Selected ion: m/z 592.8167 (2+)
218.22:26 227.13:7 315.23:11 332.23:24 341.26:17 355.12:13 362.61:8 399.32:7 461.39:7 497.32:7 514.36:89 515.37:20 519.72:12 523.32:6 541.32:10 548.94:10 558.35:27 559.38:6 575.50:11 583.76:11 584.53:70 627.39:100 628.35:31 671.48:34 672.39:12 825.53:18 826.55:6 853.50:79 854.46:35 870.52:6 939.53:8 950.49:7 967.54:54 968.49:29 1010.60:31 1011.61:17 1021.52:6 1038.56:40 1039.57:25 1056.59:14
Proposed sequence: RLEDLPENAK [confident, 99%]
Chemical formula: C50H85N15O18
Precursor mass error: -0.7 ppm
Intensity explained: 79%
Cleavages seen: 7 of 9
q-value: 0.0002
Order not fixed by the main ion series: R1-E3
Peak identities: y2 218.22 | y3-NH3 315.23 | y3 332.23 | b3 399.32 | y4 461.39 | b4-NH3 497.32 | b4 514.36 | b4 13C 515.37 | y5-NH3 541.32 | y5 558.35 | y5 13C 559.38 | precursor-H2O++ 583.76 | b5 627.39 | b5 13C 628.35 | y6 671.48 | y6 13C 672.39 | a7 825.53 | b7 853.50 | b7 13C 854.46 | a8 939.53 | b8-NH3 950.49 | b8 967.54 | b8 13C 968.49 | a9 or y9-H2O 1010.60 | b9-NH3 1021.52 | b9 1038.56 | b9 13C 1039.57

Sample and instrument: Sample details: organism: enrichment culture (Acetobacterium wieringae and Comamonas sp.); material: cells; medium: H2/bicarbonate minimal medium; treatment: isoprene; time: 10 days. Protease for the digest: trypsin. Spectra from Orbitrap Fusion Lumos, fragmentation method HCD. Fragment tolerance: 0.5 m/z.